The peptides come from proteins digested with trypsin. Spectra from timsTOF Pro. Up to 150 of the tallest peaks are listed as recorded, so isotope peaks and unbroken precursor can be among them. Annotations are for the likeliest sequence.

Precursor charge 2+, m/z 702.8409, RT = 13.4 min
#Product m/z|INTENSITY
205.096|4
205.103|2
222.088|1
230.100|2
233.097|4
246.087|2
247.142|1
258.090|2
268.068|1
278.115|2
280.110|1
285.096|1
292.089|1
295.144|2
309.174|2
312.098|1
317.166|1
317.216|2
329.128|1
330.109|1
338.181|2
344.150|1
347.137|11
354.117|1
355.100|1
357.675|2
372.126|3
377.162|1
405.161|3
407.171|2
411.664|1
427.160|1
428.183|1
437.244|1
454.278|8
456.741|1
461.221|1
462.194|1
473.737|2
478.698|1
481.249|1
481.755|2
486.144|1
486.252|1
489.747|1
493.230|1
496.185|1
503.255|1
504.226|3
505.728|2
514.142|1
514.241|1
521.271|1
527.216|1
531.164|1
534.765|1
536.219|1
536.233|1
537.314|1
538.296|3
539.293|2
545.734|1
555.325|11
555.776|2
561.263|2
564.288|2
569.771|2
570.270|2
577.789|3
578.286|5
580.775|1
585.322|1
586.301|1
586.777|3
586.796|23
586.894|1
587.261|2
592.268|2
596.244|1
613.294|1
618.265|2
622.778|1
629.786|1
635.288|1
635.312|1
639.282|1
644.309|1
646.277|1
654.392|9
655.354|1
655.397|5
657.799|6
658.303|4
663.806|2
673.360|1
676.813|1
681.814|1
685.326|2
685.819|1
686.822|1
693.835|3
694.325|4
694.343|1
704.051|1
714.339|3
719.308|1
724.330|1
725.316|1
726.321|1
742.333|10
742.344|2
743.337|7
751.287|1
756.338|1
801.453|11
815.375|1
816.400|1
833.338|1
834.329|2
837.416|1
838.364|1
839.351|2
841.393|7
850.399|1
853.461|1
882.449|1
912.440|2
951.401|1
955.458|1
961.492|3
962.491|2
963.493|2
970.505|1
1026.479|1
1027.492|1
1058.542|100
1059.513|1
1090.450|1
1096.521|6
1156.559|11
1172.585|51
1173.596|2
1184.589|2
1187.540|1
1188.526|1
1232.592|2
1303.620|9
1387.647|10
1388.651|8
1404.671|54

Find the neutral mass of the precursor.
The calculation (m/z − 1.00728) × 2 returns 1403.667 Da.

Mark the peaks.
a2 (205.103), b2 (233.097), int FV (247.142), int PC[Carbamidomethyl] (258.090), y3 (317.216), b3-H2O (329.128), b3-NH3 (330.109), int VTH (338.181), b3 (347.137), int PC[Carbamidomethyl]F (405.161), int C[Carbamidomethyl]FV (407.171), b4-NH3 (427.160), y4-NH3 (437.244), y4 (454.278), y8++ (481.249), int PC[Carbamidomethyl]FV (504.226), b9-NH3++ (536.219), y5-H2O (537.314), y5-NH3 (538.296), y5 (555.325), y10-H2O++ (577.789), y10-NH3++ (578.286), y10++ (586.796), b11++ (629.786), y6 (654.392), y6 iso1 (655.397), p-H2O++ (693.835), p-NH3++ (694.325), p-H2O++ iso1 (694.343), int PC[Carbamidomethyl]FVTH (742.333), int PC[Carbamidomethyl]FVTH iso1 (743.337), b6 (751.287), y7 (801.453), b7-NH3 (833.338), b8 (951.401), y8 (961.492), y8 iso1 (962.491), y8 iso2 (963.493), y9 (1058.542), y10 (1172.585), y10 iso1 (1173.596), b10 (1187.540), y11 (1303.620), p (1404.671)

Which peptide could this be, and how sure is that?
  TMNPC[Carbamidomethyl]FVTHVAK (very strong, 99%)

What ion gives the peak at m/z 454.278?
Peak at m/z 454.278, assigned y4: the last 4 residues (HVAK), charge 1+.